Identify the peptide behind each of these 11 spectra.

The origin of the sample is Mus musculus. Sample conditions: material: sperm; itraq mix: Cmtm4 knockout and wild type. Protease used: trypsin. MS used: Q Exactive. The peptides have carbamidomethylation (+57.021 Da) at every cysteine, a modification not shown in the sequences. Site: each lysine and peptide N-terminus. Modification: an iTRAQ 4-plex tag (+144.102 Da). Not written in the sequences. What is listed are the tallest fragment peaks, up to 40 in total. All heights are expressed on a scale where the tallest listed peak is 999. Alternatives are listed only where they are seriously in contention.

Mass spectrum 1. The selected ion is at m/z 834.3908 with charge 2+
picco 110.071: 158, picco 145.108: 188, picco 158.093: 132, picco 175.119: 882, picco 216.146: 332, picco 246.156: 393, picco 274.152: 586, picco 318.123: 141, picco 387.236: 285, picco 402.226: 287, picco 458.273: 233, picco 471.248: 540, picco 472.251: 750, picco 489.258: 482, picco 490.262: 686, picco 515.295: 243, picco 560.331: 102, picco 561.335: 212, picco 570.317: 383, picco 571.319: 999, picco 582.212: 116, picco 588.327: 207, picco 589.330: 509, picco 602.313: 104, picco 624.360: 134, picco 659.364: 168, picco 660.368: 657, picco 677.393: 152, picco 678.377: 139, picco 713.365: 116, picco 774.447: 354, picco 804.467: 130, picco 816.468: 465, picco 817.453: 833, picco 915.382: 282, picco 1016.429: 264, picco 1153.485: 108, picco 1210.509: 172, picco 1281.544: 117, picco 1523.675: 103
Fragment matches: 110.071 [imm(H)], 145.108 [whole tag], 158.093 [y1-NH3], 175.119 [y1], 246.156 [a1], 274.152 [b1], 318.123 [y2-NH3], 387.236 [b2], 458.273 [b3], 515.295 [b4], 582.212 [y4], 915.382 [y7], 1016.429 [y8], 1153.485 [y9], 1210.509 [y10], 1281.544 [y11]
What it could be:
* ELAGHTGYLSCCR (very strong)
Calculated monoisotopic mass: 1666.7677 Da
Precursor error: -0.4 ppm

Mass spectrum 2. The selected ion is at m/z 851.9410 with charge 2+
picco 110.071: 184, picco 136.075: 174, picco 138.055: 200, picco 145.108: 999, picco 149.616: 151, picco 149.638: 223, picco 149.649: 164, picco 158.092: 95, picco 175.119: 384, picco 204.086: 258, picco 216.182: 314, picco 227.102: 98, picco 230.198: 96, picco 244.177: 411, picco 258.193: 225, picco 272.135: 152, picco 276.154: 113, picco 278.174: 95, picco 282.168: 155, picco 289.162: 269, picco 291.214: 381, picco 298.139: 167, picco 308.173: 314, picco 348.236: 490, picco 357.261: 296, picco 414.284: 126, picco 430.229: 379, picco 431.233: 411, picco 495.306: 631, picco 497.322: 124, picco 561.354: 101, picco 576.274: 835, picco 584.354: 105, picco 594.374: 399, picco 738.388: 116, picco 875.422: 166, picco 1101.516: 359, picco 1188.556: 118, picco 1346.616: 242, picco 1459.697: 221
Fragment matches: 145.108 [whole tag], 158.092 [y1-NH3], 175.119 [y1], 216.182 [a1], 244.177 [b1], 272.135 [y2-NH3], 289.162 [y2], 298.139 [int PEA], 357.261 [b2], 414.284 [b3], 497.322 [b4-H2O], 576.274 [y5], 584.354 [b5-H2O], 875.422 [y8], 1101.516 [y10], 1188.556 [y11], 1346.616 [y13], 1459.697 [y14]
What it could be:
* VLGTSPEAIDSAENR (very strong)
Calculated monoisotopic mass: 1701.8655 Da
Precursor error: +1.1 ppm

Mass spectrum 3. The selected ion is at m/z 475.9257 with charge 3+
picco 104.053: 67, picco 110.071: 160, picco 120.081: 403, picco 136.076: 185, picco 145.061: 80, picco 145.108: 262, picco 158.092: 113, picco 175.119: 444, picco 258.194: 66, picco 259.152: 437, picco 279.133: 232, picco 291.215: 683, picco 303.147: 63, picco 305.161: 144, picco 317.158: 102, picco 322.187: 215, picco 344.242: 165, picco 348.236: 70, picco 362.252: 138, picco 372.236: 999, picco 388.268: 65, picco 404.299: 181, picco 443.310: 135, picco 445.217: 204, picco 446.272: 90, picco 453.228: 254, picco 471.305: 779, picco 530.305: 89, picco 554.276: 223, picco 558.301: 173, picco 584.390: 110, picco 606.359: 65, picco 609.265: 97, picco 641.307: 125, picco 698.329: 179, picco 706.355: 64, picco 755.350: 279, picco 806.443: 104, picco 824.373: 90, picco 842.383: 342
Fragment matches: 104.053 [imm(M)], 120.081 [imm(F)], 145.061 [int SG], 145.108 [whole tag], 158.092 [y1-NH3], 175.119 [y1], 259.152 [b1], 305.161 [y2-NH3], 322.187 [y2], 344.242 [a2], 372.236 [b2], 443.310 [a3], 453.228 [y3], 471.305 [b3], 554.276 [y4], 584.390 [b4], 641.307 [y5], 698.329 [y6], 755.350 [y7], 824.373 [y8-H2O], 842.383 [y8]
What it could be:
* NIVLSGGSTMFR (very strong)
Calculated monoisotopic mass: 1424.7568 Da
Precursor error: -1.0 ppm

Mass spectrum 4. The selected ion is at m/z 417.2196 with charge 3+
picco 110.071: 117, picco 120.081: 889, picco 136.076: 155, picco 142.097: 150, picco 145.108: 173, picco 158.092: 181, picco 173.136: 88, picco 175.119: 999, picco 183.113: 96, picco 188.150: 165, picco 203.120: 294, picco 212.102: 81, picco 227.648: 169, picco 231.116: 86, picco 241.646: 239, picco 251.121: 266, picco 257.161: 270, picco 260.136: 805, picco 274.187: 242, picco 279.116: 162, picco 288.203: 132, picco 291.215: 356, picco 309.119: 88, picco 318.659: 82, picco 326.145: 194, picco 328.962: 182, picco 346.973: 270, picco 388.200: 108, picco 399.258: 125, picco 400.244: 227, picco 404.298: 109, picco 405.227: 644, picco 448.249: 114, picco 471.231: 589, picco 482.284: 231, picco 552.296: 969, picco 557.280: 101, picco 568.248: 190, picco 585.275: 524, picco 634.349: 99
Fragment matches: 120.081 [imm(F)], 145.108 [whole tag], 158.092 [y1-NH3], 175.119 [y1], 203.120 [y3(2+)], 212.102 [int PN], 231.116 [int MV], 251.121 [int FM-CO], 257.161 [y2-NH3], 260.136 [b1], 274.187 [y2], 279.116 [int FM], 326.145 [int PNN], 388.200 [y3-NH3], 405.227 [y3], 471.231 [b3], 552.296 [y4], 557.280 [a4], 568.248 [b4-NH3], 585.275 [b4]
What it could be:
* DPNNLFMVR (very strong)
Calculated monoisotopic mass: 1248.6407 Da
Precursor error: -3.0 ppm

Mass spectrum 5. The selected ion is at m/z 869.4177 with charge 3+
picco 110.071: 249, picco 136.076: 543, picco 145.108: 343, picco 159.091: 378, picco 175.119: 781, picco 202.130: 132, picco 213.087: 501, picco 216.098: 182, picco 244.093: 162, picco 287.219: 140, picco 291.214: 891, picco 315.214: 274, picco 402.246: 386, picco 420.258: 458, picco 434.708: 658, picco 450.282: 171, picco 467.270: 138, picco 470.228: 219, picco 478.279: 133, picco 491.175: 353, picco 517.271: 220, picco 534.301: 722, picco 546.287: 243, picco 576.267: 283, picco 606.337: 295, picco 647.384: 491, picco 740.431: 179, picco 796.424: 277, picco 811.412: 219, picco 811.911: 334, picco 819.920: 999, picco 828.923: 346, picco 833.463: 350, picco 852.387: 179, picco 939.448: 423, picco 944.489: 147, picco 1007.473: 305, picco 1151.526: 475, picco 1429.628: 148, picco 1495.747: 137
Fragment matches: 136.076 [imm(Y)], 145.108 [whole tag], 159.091 [imm(W)], 213.087 [int PD], 216.098 [int QS], 244.093 [int DQ], 291.214 [y1], 402.246 [y2-H2O], 420.258 [y2], 434.708 [b6(2+)], 470.228 [b7(2+)], 491.175 [int PDYD], 517.271 [y3-NH3], 534.301 [y3], 576.267 [b9(2+)], 647.384 [y4], 833.463 [y5], 939.448 [b7], 944.489 [y6-NH3], 1151.526 [b9], 1429.628 [b11]
What it could be:
* RYTMGDAPDYDQSQWLNEK with an M+1 precursor (strong)
Calculated monoisotopic mass: 2604.2158 Da

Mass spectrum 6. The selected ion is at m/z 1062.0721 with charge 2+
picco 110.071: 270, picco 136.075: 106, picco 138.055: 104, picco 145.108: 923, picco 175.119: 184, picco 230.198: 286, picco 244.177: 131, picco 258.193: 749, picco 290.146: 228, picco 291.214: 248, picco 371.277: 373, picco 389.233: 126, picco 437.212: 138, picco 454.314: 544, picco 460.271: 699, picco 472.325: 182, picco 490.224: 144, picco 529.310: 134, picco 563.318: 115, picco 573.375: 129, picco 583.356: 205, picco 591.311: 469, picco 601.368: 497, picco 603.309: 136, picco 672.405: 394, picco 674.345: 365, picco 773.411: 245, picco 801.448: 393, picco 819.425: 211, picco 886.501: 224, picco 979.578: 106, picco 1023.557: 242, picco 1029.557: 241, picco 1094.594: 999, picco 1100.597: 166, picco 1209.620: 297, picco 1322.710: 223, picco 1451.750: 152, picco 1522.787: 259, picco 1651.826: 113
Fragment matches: 110.071 [imm(H)], 145.108 [whole tag], 230.198 [a1], 258.193 [b1], 290.146 [y2], 371.277 [b2], 437.212 [int IDAH], 454.314 [b3-H2O], 472.325 [b3], 490.224 [y4], 573.375 [a4], 583.356 [b4-H2O], 601.368 [b4], 603.309 [y5], 672.405 [b5], 674.345 [y6], 773.411 [y7], 801.448 [b6], 886.501 [y8], 1023.557 [y9], 1029.557 [b8], 1094.594 [y10], 1100.597 [b9], 1209.620 [y11], 1322.710 [y12], 1451.750 [y13], 1522.787 [y14], 1651.826 [y15]
What it could be:
* ILTEAEIDAHLVALAERD (very strong)
Calculated monoisotopic mass: 2122.1392 Da
Precursor error: -4.5 ppm

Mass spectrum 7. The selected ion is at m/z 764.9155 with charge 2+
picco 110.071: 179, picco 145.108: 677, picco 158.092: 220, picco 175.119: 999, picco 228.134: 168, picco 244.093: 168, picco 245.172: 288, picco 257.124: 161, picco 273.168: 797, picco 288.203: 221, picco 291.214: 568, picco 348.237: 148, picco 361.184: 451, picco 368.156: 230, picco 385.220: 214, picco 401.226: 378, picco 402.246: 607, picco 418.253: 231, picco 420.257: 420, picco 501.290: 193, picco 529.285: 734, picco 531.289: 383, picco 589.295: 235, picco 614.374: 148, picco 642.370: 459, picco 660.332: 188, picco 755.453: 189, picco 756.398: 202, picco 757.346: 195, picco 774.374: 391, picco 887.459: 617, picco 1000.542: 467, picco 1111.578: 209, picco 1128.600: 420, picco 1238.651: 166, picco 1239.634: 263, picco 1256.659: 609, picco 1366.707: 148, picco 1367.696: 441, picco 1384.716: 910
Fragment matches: 145.108 [whole tag], 158.092 [y1-NH3], 175.119 [y1], 228.134 [int LN], 244.093 [int NE], 245.172 [a1], 257.124 [int QQ], 273.168 [b1], 288.203 [y2], 385.220 [y3-NH3], 401.226 [b2], 402.246 [y3], 501.290 [a3], 529.285 [b3], 531.289 [y4], 614.374 [a4], 642.370 [b4], 660.332 [y5], 755.453 [b5], 756.398 [precursor-NH3(2+)], 757.346 [y6-NH3], 774.374 [y6], 887.459 [y7], 1000.542 [y8], 1111.578 [y9-NH3], 1128.600 [y9], 1238.651 [y10-H2O], 1239.634 [y10-NH3], 1256.659 [y10]
What it could be:
* QQQLLNEENLR (very strong)
Calculated monoisotopic mass: 1527.8127 Da
Precursor error: +2.4 ppm

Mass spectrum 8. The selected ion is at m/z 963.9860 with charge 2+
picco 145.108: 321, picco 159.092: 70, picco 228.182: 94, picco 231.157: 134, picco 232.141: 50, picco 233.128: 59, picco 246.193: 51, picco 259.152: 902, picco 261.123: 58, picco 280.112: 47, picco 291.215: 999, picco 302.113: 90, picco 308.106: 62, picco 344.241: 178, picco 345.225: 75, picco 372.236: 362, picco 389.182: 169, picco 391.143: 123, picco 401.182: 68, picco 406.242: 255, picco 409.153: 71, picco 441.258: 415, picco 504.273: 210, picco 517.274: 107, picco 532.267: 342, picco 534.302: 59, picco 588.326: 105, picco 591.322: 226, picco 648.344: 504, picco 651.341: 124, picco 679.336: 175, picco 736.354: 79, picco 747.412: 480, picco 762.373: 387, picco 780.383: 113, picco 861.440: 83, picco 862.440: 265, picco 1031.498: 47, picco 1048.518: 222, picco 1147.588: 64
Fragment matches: 145.108 [whole tag], 159.092 [imm(W)], 231.157 [a1], 259.152 [b1], 280.112 [int CF-CO], 291.215 [y1], 302.113 [int WD], 308.106 [int CF], 344.241 [a2], 372.236 [b2], 391.143 [int CFT-H2O], 401.182 [int VWD], 406.242 [y2], 409.153 [int CFT], 504.273 [a3], 517.274 [y3-NH3], 532.267 [b3], 534.302 [y3], 591.322 [y4], 648.344 [y5], 651.341 [a4], 679.336 [b4], 747.412 [y6], 762.373 [b5-H2O], 780.383 [b5], 861.440 [b6-H2O], 862.440 [y7], 1031.498 [y8-NH3], 1048.518 [y8], 1147.588 [y9]
What it could be:
* NICFTVWDVGGQDK (very strong)
Calculated monoisotopic mass: 1925.9549 Da
Precursor error: +1.3 ppm

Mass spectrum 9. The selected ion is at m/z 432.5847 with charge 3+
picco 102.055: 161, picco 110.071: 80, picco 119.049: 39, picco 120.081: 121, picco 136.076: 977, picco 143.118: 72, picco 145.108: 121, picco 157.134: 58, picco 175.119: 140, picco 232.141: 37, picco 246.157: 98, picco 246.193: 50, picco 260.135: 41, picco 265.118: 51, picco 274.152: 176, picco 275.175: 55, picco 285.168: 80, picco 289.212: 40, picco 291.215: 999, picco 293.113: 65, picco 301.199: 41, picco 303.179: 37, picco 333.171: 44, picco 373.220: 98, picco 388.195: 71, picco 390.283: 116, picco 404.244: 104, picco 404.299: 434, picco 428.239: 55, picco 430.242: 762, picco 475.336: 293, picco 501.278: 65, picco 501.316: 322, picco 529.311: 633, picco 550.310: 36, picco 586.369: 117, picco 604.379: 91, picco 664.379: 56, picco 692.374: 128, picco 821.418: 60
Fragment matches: 102.055 [imm(E)], 136.076 [imm(Y)], 145.108 [whole tag], 246.157 [a1], 265.118 [int YE-CO], 274.152 [b1], 291.215 [y1], 293.113 [int YE], 373.220 [b2], 404.299 [y2], 430.242 [b3], 475.336 [y3], 501.316 [a4], 529.311 [b4], 586.369 [y4-H2O], 604.379 [y4], 664.379 [a5], 692.374 [b5], 821.418 [b6]
What it could be:
* EVGVYEALK (very strong)
Calculated monoisotopic mass: 1294.7376 Da
Precursor error: -4.1 ppm

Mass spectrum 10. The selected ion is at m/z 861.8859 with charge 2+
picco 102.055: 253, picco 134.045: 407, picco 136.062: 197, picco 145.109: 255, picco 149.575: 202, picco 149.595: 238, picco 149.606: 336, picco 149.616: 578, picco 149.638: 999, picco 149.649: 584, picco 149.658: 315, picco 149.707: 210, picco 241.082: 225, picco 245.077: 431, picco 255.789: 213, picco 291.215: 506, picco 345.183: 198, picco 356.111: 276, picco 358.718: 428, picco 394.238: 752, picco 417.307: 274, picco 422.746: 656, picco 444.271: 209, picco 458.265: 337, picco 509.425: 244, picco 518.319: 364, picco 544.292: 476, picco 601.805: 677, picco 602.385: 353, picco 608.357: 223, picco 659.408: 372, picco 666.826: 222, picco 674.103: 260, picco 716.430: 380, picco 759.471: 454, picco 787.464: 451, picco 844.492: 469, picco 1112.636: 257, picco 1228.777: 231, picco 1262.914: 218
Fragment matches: 102.055 [imm(E)], 134.045 [y1], 145.109 [whole tag], 245.077 [y2-H2O], 417.307 [b1], 422.746 [b7(2+)], 458.265 [b8(2+)], 544.292 [b10(2+)], 601.805 [b11(2+)], 602.385 [b3], 659.408 [b4], 716.430 [b5], 759.471 [a6], 787.464 [b6], 844.492 [b7]
What it could be:
* KGQGGAGAGDDEEED (very strong)
Calculated monoisotopic mass: 1721.7584 Da
Precursor error: -0.7 ppm

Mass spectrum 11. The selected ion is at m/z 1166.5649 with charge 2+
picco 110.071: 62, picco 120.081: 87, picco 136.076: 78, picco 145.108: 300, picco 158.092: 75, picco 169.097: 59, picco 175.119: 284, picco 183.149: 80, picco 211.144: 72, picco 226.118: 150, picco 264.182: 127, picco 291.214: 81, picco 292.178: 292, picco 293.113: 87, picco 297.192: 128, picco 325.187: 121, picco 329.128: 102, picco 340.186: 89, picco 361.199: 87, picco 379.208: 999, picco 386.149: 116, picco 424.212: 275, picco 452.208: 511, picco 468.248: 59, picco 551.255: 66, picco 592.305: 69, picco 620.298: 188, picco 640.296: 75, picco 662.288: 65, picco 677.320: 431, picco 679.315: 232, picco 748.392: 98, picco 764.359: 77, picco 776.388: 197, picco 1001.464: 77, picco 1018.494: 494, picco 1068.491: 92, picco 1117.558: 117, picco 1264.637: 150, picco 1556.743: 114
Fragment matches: 120.081 [imm(F)], 136.076 [imm(Y)], 145.108 [whole tag], 158.092 [y1-NH3], 169.097 [int PA], 175.119 [y1], 183.149 [int PL-CO], 211.144 [int PL], 226.118 [int PAG], 264.182 [a1], 292.178 [b1], 293.113 [int YE], 325.187 [int PAGV], 329.128 [int CPA], 340.186 [int PLE], 361.199 [y3-H2O], 379.208 [y3], 386.149 [int CPAG], 424.212 [a2], 452.208 [b2], 468.248 [int PLEQ], 551.255 [y5], 592.305 [a4], 620.298 [b4], 640.296 [int PLEQGD], 662.288 [y6-NH3], 677.320 [b5], 679.315 [y6], 748.392 [a6], 776.388 [b6], 1001.464 [y9-NH3], 1018.494 [y9], 1068.491 [b8], 1117.558 [y10], 1264.637 [y11], 1556.743 [y13]
What it could be:
* FCPAGVYEFVPLEQGDGFR (very strong)
Calculated monoisotopic mass: 2331.1116 Da
Precursor error: +1.6 ppm